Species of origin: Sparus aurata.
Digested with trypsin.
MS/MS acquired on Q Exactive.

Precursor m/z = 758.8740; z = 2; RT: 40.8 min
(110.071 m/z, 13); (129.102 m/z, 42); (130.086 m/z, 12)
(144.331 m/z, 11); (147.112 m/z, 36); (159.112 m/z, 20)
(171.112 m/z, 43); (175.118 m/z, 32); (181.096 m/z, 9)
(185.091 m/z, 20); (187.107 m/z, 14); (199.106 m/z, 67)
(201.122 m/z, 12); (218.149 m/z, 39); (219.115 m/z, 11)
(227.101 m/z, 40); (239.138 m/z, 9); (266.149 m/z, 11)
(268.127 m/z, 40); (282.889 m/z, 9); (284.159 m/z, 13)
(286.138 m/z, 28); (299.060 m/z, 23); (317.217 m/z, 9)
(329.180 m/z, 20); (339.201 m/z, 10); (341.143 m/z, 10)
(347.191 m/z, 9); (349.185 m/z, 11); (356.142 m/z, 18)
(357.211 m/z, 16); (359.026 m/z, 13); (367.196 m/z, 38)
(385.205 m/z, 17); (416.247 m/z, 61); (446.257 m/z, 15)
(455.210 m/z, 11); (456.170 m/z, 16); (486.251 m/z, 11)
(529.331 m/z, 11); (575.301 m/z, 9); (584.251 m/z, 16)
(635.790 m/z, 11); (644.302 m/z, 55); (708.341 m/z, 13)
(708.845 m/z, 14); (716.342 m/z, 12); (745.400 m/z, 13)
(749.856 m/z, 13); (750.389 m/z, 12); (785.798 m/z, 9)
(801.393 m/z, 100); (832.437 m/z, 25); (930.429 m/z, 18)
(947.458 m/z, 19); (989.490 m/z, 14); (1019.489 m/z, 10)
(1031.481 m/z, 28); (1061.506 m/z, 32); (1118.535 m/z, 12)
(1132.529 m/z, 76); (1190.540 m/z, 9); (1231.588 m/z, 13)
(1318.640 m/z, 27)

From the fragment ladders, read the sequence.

At charge 2+, a precursor m/z of 758.8740 gives a neutral mass of 1515.733 Da.

y ladder, read from the C-terminal end, beginning with water plus a proton (19.018):
y1 147.112: +128.094 = K
y2 218.149: +71.037 = A
y3 347.191: +129.042 = E
y4 446.257: +99.066 = V
y5 575.301: +129.044 = E
y7 801.393: +226.092 = a gap that may be E + P (this step gives no order)
y8 930.429: +129.036 = E
y9 1031.481: +101.052 = T
y10 1132.529: +101.048 = T
y11 1231.588: +99.059 = V
y12 1318.640: +87.052 = S
Delta mass, final y ion to intact peptide (MH+): 198.10 = a gap that may be P + T (this step gives no order)

Start at 1.007 (a proton) and follow the b series from the N-terminus:
b2 199.106: +198.099 = a gap that may be P + T (this step gives no order)
b3 286.138: +87.032 = S
b4 385.205: +99.067 = V
b5 486.251: +101.046 = T
b7 716.342: +230.091 = a gap that may be E + T, or M + V (this step gives no order)

Partial sequence: <198.099>SVTTE<226.092>EVEAK.

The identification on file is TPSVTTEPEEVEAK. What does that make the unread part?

The gap of 198.099 is TP, calculated 198.100.
The gap of 226.092 is PE, calculated 226.095.
The whole peptide comes to 1515.730 Da, against 1515.733 measured.

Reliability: secure, 99%
Fragment ions: 801.393 -> y7, 1132.529 -> y10, 199.106 -> b2, 171.112 -> a2, 129.102 -> y1-H2O, 227.101 -> EP internal, 268.127 -> b3-H2O, 218.149 -> y2, 367.196 -> b4-H2O, 147.112 -> y1, 1031.481 -> y9, 286.138 -> b3, 1318.640 -> y12, 185.091 -> PS internal, 159.112 -> SV-CO internal, 329.180 -> y3-H2O, 356.142 -> EPE internal, 930.429 -> y8, 385.205 -> b4, 584.251 -> PEEVE internal, 357.211 -> a4, 446.257 -> y4, 708.845 -> y13++ 13C, 187.107 -> SV internal, 708.341 -> y13++, 1231.588 -> y11, 749.856 -> parent-H2O++, 284.159 -> PSV internal, 716.342 -> b7, 201.122 -> y2-NH3, 130.086 -> y1-NH3, 455.210 -> PEEV internal, 486.251 -> b5, 266.149 -> PSV-H2O internal, 347.191 -> y3, 575.301 -> y5, 181.096 -> b2-H2O
Probably co-isolated: DDPENDSSELPTAK (2+), giving 416.247 -> y4, 529.331 -> y5, 745.400 -> y7, 832.437 -> y8, 947.458 -> y9, 1061.506 -> y10, 1190.540 -> y11